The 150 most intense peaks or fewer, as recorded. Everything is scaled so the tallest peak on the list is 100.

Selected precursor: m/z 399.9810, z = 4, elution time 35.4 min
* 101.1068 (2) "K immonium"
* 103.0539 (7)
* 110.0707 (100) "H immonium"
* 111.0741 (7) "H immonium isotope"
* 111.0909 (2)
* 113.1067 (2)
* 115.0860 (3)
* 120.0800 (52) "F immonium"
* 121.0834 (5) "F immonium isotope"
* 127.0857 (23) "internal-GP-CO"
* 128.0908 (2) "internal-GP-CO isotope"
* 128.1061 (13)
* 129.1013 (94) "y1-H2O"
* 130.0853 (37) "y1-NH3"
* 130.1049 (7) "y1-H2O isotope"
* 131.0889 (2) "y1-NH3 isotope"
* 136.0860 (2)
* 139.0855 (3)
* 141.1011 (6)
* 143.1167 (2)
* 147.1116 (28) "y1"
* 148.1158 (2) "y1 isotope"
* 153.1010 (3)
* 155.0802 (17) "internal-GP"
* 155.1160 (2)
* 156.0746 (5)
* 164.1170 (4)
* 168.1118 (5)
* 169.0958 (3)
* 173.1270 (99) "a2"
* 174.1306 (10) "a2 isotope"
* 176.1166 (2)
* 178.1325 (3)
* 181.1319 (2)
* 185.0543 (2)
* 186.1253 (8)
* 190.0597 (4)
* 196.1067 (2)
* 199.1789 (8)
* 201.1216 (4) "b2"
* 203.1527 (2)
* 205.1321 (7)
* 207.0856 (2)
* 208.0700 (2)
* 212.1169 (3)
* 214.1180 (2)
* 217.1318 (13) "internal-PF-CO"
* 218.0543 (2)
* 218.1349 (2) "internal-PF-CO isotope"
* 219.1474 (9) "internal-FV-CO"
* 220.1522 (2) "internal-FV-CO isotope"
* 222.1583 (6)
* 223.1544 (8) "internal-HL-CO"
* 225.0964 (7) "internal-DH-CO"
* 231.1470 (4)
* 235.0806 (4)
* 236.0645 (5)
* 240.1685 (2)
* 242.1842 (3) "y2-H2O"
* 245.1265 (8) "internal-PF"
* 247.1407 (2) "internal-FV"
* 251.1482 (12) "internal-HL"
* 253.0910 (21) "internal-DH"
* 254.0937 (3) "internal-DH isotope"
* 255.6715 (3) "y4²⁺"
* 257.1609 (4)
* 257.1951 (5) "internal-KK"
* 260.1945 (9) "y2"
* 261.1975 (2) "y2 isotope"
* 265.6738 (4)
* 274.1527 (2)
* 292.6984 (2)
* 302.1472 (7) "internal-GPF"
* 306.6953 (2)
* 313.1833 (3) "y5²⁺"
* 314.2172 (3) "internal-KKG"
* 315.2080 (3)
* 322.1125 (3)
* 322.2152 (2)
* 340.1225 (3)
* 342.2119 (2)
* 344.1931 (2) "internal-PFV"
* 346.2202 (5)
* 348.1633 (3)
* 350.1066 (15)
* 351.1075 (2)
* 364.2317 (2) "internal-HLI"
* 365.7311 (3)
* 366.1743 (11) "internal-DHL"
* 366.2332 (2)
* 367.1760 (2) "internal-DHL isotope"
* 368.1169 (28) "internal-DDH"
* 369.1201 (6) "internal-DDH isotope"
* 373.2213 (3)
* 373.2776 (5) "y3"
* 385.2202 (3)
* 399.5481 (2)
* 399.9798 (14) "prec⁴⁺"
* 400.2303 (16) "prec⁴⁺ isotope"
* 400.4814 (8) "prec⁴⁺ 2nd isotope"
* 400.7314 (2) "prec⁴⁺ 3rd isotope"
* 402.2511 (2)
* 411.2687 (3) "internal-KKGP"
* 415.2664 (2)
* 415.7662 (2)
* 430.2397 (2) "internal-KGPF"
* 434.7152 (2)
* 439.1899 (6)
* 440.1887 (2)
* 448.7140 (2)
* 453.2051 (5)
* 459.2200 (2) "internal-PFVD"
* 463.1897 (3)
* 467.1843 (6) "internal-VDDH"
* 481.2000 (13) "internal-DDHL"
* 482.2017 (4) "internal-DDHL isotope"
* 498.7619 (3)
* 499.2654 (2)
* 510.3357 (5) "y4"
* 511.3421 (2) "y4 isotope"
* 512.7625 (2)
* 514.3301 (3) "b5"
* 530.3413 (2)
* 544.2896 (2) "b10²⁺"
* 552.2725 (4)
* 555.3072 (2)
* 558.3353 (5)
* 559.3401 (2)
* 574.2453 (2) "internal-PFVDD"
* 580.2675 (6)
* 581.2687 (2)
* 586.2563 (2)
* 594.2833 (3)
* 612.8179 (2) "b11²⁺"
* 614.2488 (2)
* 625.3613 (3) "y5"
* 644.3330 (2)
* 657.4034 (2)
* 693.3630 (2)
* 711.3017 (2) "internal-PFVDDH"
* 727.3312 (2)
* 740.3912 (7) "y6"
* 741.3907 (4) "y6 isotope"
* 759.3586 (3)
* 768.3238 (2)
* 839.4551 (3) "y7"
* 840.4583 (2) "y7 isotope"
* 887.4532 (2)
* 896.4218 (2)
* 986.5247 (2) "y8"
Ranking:
#1 SLKKGPFVDDHLIK | 0.99
Modified residues: none
Chemical formula: C74H121N19O20
Matched intensity: 74%
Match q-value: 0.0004
Measured neutral mass: 1595.895 Da
Order not fixed by the main ion series: S1-L2, K3-G5

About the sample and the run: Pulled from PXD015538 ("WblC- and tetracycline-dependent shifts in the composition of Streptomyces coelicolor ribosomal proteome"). Organism: Streptomyces coelicolor A3(2). Sample details: strain: A3(2); material: 70S ribosome fraction; genotype: wblC deletion mutant; treatment: tetracycline; dose: 0.25 µg/ml; time: 2 h. The sample was digested using trypsin. Acquired on Q Exactive with HCD.